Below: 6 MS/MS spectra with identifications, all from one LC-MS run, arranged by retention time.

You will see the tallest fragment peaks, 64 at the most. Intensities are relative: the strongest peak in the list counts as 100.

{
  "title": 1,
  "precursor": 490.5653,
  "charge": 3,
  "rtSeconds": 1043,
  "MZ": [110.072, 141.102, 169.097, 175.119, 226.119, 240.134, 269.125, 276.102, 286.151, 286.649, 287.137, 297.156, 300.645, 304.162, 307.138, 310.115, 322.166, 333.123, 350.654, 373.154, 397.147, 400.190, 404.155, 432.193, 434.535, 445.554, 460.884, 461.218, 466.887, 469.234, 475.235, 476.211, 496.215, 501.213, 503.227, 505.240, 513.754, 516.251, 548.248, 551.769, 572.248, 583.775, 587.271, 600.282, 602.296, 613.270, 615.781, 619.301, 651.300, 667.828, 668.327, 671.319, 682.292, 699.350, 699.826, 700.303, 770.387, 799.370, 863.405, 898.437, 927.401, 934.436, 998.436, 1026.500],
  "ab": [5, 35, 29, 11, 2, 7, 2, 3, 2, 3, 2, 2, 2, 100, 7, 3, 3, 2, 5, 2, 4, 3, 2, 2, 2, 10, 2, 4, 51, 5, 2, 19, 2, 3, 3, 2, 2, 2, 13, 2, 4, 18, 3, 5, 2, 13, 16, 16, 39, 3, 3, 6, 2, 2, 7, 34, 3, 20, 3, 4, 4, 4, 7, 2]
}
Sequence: APAGM(ox)QVVSHGDER (0.99)
PTMs: oxidation on M5
Intensity explained: 84%
Bonds covered: 12 of 13
Protein's organism: Homo sapiens
Peak assignments: imm(H) = 110.072; a2 = 141.102; b2 = 169.097; y1 = 175.119; internal PAG = 226.119; b3 = 240.134; internal M(ox)Q = 276.102; y2-18 = 286.151; y2-17 = 287.137; b4 = 297.156; y2 = 304.162; y5^2 = 307.138; internal HGD = 310.115; internal GM(ox)Q = 333.123; y6^2 = 350.654; internal PAGM(ox) = 373.154; internal SHGD = 397.147; y7^2 = 400.190; internal GM(ox)QV = 432.193; y12^3 = 434.535; y13^3 = 466.887; p-64^3 = 469.234; y4 = 476.211; internal PAGM(ox)Q = 501.213; y9-17^2 = 505.240; y9^2 = 513.754; b6 = 572.248; y10^2 = 587.271; internal PAGM(ox)QV = 600.282; y5 = 613.270; y11^2 = 615.781; y12-64^2 = 619.301; y12^2 = 651.300; y13-64^2 = 667.828; y13-64^2 isotope = 668.327; b7 = 671.319; y6-18 = 682.292; y13^2 = 699.826; y6 = 700.303; b8 = 770.387; y7 = 799.370; y8 = 898.437; y9 = 1026.500

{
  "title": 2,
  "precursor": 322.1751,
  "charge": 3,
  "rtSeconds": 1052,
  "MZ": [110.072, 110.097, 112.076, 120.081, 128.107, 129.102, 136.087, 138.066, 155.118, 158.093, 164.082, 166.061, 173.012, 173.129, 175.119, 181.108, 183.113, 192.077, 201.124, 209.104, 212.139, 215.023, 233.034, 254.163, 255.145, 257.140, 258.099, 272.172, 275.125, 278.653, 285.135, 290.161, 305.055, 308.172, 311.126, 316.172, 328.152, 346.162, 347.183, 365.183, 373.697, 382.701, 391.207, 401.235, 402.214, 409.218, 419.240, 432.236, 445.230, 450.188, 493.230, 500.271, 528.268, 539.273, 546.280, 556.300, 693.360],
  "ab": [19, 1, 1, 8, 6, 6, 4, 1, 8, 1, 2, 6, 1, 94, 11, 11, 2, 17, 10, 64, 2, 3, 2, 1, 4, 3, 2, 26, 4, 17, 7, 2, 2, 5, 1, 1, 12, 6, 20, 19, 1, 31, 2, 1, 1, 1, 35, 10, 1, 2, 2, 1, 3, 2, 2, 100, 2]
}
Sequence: TVAHHFPR (0.99)
PTMs: none
Intensity explained: 79%
Bonds covered: 6 of 7
Protein's organism: Homo sapiens
Peak assignments: imm(H) = 110.072; imm(F) = 120.081; y1-17 = 158.093; a2 = 173.129; y1 = 175.119; internal AH-28 = 181.108; b2-18 = 183.113; b2 = 201.124; internal AH = 209.104; y2-18 = 254.163; y2-17 = 255.145; internal HF-28 = 257.140; y2 = 272.172; internal HH = 275.125; y4^2 = 278.653; internal HF = 285.135; internal VAH = 308.172; p-18^3 = 316.172; internal AHH = 346.162; y6^2 = 382.701; b4-18 = 391.207; y3-17 = 402.214; b4 = 409.218; y3 = 419.240; y7^2 = 432.236; internal VAHH = 445.230; internal AHHF = 493.230; b5-18 = 528.268; y4-17 = 539.273; b5 = 546.280; y4 = 556.300

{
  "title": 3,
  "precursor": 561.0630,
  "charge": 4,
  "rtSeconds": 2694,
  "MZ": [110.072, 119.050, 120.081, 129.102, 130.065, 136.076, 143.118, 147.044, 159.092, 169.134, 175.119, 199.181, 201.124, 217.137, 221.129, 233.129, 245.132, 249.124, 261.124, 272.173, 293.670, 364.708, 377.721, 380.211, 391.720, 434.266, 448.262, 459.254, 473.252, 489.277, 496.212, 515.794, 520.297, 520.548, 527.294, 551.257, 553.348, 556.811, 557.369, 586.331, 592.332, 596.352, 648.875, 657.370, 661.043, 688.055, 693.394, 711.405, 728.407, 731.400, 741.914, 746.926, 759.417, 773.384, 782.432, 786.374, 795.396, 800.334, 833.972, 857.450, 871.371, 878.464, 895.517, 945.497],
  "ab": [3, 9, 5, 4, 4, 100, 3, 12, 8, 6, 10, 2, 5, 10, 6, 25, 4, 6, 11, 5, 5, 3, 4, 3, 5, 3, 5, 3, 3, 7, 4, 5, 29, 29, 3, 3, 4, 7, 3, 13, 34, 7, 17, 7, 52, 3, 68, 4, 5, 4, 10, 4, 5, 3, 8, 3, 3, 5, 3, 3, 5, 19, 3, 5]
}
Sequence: YPGTRLAWLAVRAEAPSQVR (0.99)
PTMs: none
Intensity explained: 70%
Bonds covered: 12 of 19
Protein's organism: Homo sapiens
Peak assignments: imm(Y) = 136.076; imm(W) = 159.092; y1 = 175.119; a2 = 233.129; b2 = 261.124; y5^2 = 293.670; b7^2 = 380.211; b8^2 = 473.252; y4 = 489.277; y19^4 = 520.297; y19^4 isotope = 520.548; y10^2 = 556.811; y5 = 586.331; y11^2 = 592.332; internal PGTRLA = 596.352; y12^2 = 648.875; y6 = 657.370; y18^3 = 661.043; y19^3 = 693.394; y13^2 = 741.914; b7 = 759.417; y15^2 = 833.972; y8 = 857.450; b8 = 945.497

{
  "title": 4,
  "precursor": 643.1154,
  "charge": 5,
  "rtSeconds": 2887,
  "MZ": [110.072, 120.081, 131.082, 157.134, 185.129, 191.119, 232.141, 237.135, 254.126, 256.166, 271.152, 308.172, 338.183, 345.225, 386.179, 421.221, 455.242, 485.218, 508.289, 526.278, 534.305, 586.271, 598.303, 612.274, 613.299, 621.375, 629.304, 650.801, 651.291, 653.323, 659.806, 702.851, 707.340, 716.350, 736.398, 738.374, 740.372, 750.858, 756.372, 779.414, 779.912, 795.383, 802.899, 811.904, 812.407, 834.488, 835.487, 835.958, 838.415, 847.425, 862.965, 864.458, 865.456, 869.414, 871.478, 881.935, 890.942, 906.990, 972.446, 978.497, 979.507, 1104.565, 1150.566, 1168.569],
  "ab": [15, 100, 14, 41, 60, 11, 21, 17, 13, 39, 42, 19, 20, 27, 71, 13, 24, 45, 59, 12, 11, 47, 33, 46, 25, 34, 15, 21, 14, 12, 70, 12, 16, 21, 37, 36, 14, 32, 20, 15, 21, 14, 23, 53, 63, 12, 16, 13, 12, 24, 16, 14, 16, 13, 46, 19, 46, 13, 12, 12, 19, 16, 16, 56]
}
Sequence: NRDPEKEGSSAFLSAFAVHPVSEGTLM(ox)YR (0.99)
PTMs: oxidation on M27
Intensity explained: 65%
Bonds covered: 20 of 28
Protein's organism: Homo sapiens
Peak assignments: imm(H) = 110.072; imm(F) = 120.081; internal VH = 237.135; b2-17 = 254.126; b2 = 271.152; internal AVH = 308.172; y2 = 338.183; b3 = 386.179; y3-64 = 421.221; internal FAVH = 455.242; y3 = 485.218; y4-64 = 534.305; b11^2 = 586.271; y4 = 598.303; b5 = 612.274; b12-18^2 = 650.801; b12-17^2 = 651.291; y11^2 = 653.323; b12^2 = 659.806; y12^2 = 702.851; b13-18^2 = 707.340; b13^2 = 716.350; y13^2 = 738.374; b6 = 740.372; b14-18^2 = 750.858; y6 = 756.372; b15^2 = 795.383; y14-18^2 = 802.899; y14^2 = 811.904; y14^2 isotope = 812.407; b24^3 = 838.415; y15^2 = 847.425; b7 = 869.414; y16-18^2 = 881.935; y16^2 = 890.942; y8 = 972.446; y10-64 = 1104.565; y10-18 = 1150.566; y10 = 1168.569

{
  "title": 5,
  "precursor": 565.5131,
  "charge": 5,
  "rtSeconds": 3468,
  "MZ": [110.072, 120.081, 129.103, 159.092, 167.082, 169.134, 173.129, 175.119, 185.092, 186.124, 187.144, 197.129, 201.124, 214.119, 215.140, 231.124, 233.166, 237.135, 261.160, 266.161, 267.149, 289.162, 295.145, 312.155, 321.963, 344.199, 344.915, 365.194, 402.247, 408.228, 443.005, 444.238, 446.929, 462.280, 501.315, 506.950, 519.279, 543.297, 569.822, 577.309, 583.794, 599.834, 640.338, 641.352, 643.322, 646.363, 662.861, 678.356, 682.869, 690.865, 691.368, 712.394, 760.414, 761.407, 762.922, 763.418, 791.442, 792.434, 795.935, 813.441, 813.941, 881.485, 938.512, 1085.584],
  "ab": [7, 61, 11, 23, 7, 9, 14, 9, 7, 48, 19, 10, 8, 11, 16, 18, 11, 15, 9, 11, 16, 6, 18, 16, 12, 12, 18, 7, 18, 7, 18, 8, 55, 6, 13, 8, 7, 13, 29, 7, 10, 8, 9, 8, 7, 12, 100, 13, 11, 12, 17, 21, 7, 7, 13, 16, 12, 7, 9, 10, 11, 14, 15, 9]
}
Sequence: KHPVDTLFFLTTVWTRPGPEVLNR (0.99)
PTMs: none
Intensity explained: 63%
Bonds covered: 17 of 23
Protein's organism: Homo sapiens
Peak assignments: imm(H) = 110.072; imm(F) = 120.081; imm(W) = 159.092; internal PV-28 = 169.134; internal TV-28 = 173.129; y1 = 175.119; internal TL-28 = 187.144; internal PV = 197.129; internal TV = 201.124; internal TL = 215.140; internal LF-28 = 233.166; internal LF = 261.160; b2 = 266.161; internal FF-28 = 267.149; y2 = 289.162; internal FF = 295.145; internal PVD = 312.155; y3 = 402.247; internal LFF = 408.228; internal WTR = 444.238; b4 = 462.280; y4 = 501.315; b9^2 = 543.297; y10^2 = 569.822; b5 = 577.309; b10^2 = 599.834; b11-18^2 = 641.352; y11^2 = 662.861; b6 = 678.356; y12^2 = 712.394; y13^2 = 762.922; y13^2 isotope = 763.418; b7 = 791.442; y14^2 = 813.441; y14^2 isotope = 813.941; y8 = 881.485; b8 = 938.512; b9 = 1085.584

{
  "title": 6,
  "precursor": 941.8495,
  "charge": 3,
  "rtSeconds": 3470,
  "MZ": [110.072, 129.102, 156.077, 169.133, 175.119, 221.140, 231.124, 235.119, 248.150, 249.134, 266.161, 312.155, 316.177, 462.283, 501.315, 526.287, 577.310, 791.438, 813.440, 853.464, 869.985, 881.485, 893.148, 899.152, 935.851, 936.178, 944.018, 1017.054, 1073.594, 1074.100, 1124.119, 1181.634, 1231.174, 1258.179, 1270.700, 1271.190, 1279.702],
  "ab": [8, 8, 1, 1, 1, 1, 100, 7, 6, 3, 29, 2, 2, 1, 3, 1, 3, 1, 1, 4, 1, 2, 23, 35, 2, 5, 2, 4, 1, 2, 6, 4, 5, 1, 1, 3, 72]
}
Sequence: KHPVDTLFFLTTVWTRPGPEVLNR (0.90)
PTMs: none
Intensity explained: 60%
Bonds covered: 12 of 23
Protein's organism: Homo sapiens
Peak assignments: imm(H) = 110.072; y1 = 175.119; internal HP = 235.119; b2-18 = 248.150; b2-17 = 249.134; b2 = 266.161; internal PVD = 312.155; b4 = 462.283; y4 = 501.315; internal PVDTL = 526.287; b5 = 577.310; b7 = 791.438; y14^2 = 813.440; y22^3 = 853.464; y15^2 = 869.985; y8 = 881.485; y23^3 = 899.152; p-18^3 = 935.851; p-17^3 = 936.178; y17^2 = 1017.054; y18^2 = 1073.594; y18^2 isotope = 1074.100; y19^2 = 1124.119; y20^2 = 1181.634; y21^2 = 1231.174; y22-17^2 = 1271.190; y22^2 = 1279.702

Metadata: Species sampled: Homo sapiens. For digestion, trypsin was used. Tandem mass spectra were obtained by HCD.